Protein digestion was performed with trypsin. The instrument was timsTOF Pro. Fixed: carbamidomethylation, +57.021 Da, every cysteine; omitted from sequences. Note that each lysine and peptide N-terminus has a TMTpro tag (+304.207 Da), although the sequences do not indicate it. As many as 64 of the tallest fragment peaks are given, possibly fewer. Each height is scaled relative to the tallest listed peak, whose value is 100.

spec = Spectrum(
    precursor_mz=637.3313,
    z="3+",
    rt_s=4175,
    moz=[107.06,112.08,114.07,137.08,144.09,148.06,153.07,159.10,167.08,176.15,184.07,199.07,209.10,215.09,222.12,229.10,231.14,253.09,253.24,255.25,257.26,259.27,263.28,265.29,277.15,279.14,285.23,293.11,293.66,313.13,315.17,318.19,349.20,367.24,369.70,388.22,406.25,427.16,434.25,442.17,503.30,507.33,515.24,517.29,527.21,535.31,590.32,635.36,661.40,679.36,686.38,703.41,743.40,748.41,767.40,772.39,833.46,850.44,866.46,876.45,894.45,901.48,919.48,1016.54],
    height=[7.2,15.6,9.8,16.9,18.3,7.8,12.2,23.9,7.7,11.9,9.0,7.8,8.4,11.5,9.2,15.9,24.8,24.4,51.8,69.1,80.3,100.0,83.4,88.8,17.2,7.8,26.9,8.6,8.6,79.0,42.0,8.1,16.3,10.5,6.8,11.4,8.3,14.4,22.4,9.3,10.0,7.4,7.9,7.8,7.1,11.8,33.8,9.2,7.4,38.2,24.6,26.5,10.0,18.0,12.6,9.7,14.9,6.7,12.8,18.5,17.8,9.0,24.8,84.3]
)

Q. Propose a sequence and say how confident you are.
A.
  ETSGSQPSELSSGIAR, 0.99

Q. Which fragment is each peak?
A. y10 1016.54, b4 679.36, y6 590.32, y7 703.41, y9 919.48, y7-NH3 686.38, b1 434.25, b6-H2O 876.45, b6 894.45, a6 866.46, b2 535.31, y5 503.30, y9-H2O 901.48, b2-H2O 517.29

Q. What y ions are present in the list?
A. y5, y6, y7, y9 and y10.

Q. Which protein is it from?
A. Microtubule-associated protein (H671_4g12678, A0A061I677), residues 621 to 636 (not unique: other genes encoding it, 1).

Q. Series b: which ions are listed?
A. b1, b2, b4 and b6.